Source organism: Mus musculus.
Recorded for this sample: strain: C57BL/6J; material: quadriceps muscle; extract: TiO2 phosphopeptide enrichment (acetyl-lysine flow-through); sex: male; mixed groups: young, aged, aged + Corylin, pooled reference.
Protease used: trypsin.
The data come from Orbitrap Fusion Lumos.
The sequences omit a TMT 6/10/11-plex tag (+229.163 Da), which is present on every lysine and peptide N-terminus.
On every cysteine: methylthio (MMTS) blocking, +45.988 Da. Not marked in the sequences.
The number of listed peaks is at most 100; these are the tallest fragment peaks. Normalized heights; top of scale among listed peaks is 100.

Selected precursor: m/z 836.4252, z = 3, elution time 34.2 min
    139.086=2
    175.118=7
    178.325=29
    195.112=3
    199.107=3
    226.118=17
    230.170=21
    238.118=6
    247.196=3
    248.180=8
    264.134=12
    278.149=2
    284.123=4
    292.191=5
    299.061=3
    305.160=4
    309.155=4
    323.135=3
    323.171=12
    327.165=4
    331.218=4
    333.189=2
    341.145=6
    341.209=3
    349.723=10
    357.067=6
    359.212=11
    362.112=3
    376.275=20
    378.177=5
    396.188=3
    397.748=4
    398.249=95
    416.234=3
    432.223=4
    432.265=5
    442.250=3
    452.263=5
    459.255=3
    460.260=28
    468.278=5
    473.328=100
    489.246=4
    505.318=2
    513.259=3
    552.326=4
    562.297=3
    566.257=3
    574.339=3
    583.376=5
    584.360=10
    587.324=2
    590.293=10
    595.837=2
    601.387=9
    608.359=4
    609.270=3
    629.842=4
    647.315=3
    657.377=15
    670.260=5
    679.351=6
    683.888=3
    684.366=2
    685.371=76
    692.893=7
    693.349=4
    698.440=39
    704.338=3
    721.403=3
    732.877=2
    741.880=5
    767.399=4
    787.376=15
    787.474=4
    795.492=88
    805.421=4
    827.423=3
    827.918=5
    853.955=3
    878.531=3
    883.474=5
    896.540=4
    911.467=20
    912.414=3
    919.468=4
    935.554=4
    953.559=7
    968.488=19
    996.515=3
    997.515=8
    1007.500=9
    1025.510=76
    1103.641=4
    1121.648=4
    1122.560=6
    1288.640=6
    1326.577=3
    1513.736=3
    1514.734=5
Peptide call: ETPQPEGGPPS(ph)PAGTPPQPK, probability 99%
Modifications: phosphorylation on S11; Chemical formula: C102[13C]8H174N25[15N]2O37P; Calculated monoisotopic mass: 2506.2511 Da; Precursor error: +1.1 ppm; Bond coverage: 16 of 19; From protein: Junctophilin-2 (Jph2, Q9ET78); Location: 469-488; Stretches of unproven order: P3-Q4, P5-E6, P12-A13
Fragment matches:
  195.112 internal PP
  199.107 internal TP
  226.118 internal PQ
  230.170 cleaved tag
  284.123 internal PEG
  309.155 internal GGPP
  323.171 internal PQP
  327.165 internal TPQ
  331.218 a1
  341.145 internal PEGG
  341.209 y4-17(2+)
  349.723 y4(2+)
  359.212 b1
  362.112 internal PPS(ph)
  376.275 y1
  398.249 y5(2+)
  432.265 a2
  442.250 b2-18
  460.260 b2
  468.278 y7-18(2+)
  473.328 y2
  552.326 y9-18(2+)
  566.257 internal PQPEGG
  583.376 y3-18
  584.360 y3-17
  595.837 y10-98(2+)
  601.387 y3
  657.377 a4
  685.371 b4
  692.893 y12-98(2+)
  693.349 y11(2+)
  698.440 y4
  721.403 y13-98(2+)
  732.877 y12-18(2+)
  741.880 y12(2+)
  795.492 y5
  878.531 y6-18
  883.474 a6
  896.540 y6
  911.467 b6
  935.554 y7-18
  953.559 y7
  968.488 b7
  997.515 a8
  1007.500 b8-18
  1025.510 b8
  1103.641 y9-18
  1121.648 y9
  1122.560 b9
  1288.640 y10
  1513.736 b14-98
  1514.734 b14-98 isotope